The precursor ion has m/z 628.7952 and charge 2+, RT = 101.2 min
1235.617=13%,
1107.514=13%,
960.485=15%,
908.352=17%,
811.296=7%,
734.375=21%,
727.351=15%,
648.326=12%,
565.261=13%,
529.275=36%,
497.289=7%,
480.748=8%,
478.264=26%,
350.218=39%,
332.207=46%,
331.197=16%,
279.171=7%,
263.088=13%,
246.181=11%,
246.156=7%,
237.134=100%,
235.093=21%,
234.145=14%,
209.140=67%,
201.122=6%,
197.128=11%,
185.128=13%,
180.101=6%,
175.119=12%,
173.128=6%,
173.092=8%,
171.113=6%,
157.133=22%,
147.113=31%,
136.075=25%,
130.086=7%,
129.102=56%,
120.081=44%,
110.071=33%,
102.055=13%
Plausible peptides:
  IC(mmts)LM(ox)ANAPFSK, 99%
Modified residues: methylthio (MMTS) blocking on C2 and oxidation on M4 | Molecular formula: C54H89N13O15S3 | Precursor mass error: -0.4 ppm | Explained intensity: 28% | Cleavages seen: 5 of 10 | Taxon: Saccharomyces cerevisiae | Precursor neutral mass: 1255.576 Da | Order taken from the database: I1-C2, L3-M4, A5-A7, P8-F9
Labelled peaks: immonium F at 120.081; y1-H2O at 129.102; y1-NH3 at 130.086; y1 at 147.113; y2 at 234.145; a2 at 235.093; b2 at 263.088; y4 at 478.264; y7 at 734.375

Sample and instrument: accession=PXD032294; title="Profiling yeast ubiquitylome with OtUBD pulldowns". Source organism: Saccharomyces cerevisiae. Recorded for this sample: material: whole cell lysate, affinity pulldown eluate; medium: YPD; time: mid-exponential phase. Cleaved with trypsin. The instrument in this experiment was Q Exactive.